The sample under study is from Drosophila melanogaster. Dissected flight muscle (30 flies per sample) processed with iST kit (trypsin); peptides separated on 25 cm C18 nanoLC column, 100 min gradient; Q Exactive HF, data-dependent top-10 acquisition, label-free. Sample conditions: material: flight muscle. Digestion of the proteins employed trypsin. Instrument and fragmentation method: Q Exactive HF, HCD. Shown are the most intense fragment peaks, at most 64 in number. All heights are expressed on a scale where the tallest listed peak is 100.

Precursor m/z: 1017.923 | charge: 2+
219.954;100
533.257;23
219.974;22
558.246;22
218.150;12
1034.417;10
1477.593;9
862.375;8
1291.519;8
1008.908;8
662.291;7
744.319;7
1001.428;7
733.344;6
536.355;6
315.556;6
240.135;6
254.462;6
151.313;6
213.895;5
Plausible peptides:
#1 KEGAGDGEGAEGDEAEGEEAK (high, 90%)
Formula: C79H123N23O40 | Monoisotopic mass: 2033.8298 Da | Explained intensity: 47% | Precursor neutral mass: 2033.831 Da | Order not shown by the fragments: K1-D6, G7-E8, G9-E11, G12-D13, G17-E19, A20-K21
Interpreted peaks: 218.15 y2; 533.26 y5; 662.29 y6; 733.34 y7; 862.38 y8; 1034.42 y10; 1291.52 y13; 1477.59 y15; 558.25 b6; 744.32 b8; 1001.43 b11; 240.14 b2-H2O; 1008.91 precursor-H2O(2+)